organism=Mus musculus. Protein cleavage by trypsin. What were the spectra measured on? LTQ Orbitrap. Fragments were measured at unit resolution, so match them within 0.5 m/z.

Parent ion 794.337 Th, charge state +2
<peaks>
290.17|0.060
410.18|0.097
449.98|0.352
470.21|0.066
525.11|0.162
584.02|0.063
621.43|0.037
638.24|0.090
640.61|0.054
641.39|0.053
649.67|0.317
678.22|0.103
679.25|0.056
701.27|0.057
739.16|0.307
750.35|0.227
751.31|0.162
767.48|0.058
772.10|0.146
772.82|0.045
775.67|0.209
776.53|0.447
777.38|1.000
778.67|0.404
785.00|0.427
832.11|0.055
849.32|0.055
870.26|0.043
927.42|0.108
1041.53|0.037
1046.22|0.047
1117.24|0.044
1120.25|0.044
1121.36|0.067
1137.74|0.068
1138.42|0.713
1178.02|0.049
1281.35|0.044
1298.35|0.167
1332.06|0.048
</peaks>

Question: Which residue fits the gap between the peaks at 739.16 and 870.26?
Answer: Here the gap is 131.10, a match for methionine (M) with its residue mass of 131.04.

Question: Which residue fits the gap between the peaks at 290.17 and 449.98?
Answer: It works out to 159.81, which fits cysteine (C) with carbamidomethylation (residue mass 160.03).

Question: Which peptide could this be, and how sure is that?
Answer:
1. C(+57.02)EC(+57.02)PNGMTLDATGR(+6.02) 99%

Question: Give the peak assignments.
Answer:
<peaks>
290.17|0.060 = b2
410.18|0.097 = y4
449.98|0.352 = b3
470.21|0.066 = ?
525.11|0.162 = y5
584.02|0.063 = ?
621.43|0.037 = ?
638.24|0.090 = y6
640.61|0.054 = ?
641.39|0.053 = ?
649.67|0.317 = y12++
678.22|0.103 = ?
679.25|0.056 = ?
701.27|0.057 = b6-NH3
739.16|0.307 = y7
750.35|0.227 = ?
751.31|0.162 = ?
767.48|0.058 = ?
772.10|0.146 = ?
772.82|0.045 = ?
775.67|0.209 = ?
776.53|0.447 = ?
777.38|1.000 = ?
778.67|0.404 = ?
785.00|0.427 = precursor-H2O++
832.11|0.055 = b7-NH3
849.32|0.055 = b7
870.26|0.043 = y8
927.42|0.108 = y9
1041.53|0.037 = y10
1046.22|0.047 = b9-NH3
1117.24|0.044 = ?
1120.25|0.044 = ?
1121.36|0.067 = y11-NH3
1137.74|0.068 = ?
1138.42|0.713 = y11
1178.02|0.049 = ?
1281.35|0.044 = y12-NH3
1298.35|0.167 = y12
1332.06|0.048 = ?
</peaks>

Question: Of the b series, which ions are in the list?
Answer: b2, b3 and b7.